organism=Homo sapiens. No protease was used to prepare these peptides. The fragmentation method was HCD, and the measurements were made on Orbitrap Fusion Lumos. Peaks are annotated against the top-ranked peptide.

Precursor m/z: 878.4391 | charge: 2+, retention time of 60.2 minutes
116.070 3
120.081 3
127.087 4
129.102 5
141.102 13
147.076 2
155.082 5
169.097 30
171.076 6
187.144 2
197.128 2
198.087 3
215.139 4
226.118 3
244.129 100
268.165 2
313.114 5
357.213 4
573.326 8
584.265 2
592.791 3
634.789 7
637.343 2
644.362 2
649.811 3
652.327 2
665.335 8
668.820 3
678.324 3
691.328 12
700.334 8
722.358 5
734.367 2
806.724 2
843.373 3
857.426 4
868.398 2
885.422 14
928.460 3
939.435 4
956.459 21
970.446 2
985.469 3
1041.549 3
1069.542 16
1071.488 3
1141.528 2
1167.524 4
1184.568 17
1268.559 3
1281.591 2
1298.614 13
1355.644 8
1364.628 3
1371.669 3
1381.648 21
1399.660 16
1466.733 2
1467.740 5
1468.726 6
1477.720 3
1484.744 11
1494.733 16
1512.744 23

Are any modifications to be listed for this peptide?
Nope.

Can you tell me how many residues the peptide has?
Its length is 17 residues.

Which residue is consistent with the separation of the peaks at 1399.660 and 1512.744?
The interval measures 113.084 and matches leucine or isoleucine (L/I), residue mass 113.084.

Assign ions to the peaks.
- int PA-CO, 141.102
- y2, 147.076
- int PA, 169.097
- a2, 187.144
- b2-H2O, 197.128
- b2, 215.139
- y3-H2O, 226.118
- y3, 244.129
- b3-H2O, 268.165
- y4, 357.213
- b11++, 592.791
- a6, 637.343
- b12++, 649.811
- b6, 665.335
- b13-H2O++, 691.328
- b13++, 700.334
- b7, 722.358
- a8, 857.426
- b8-NH3, 868.398
- b8, 885.422
- a9, 928.460
- b9-NH3, 939.435
- b9, 956.459
- a10, 1041.549
- b10, 1069.542
- b11, 1184.568
- b12-NH3, 1281.591
- b12, 1298.614
- a13, 1371.669
- b13-H2O, 1381.648
- b13, 1399.660
- a14, 1484.744
- b14-H2O, 1494.733
- b14, 1512.744

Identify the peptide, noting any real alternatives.
ITAQNHGYALDNTLPAG
Probability correct: 0.99

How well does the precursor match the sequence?
From the calculated m/z, 878.4367, an error of +2.8 ppm follows.

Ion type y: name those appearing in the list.
y2, y3 and y4.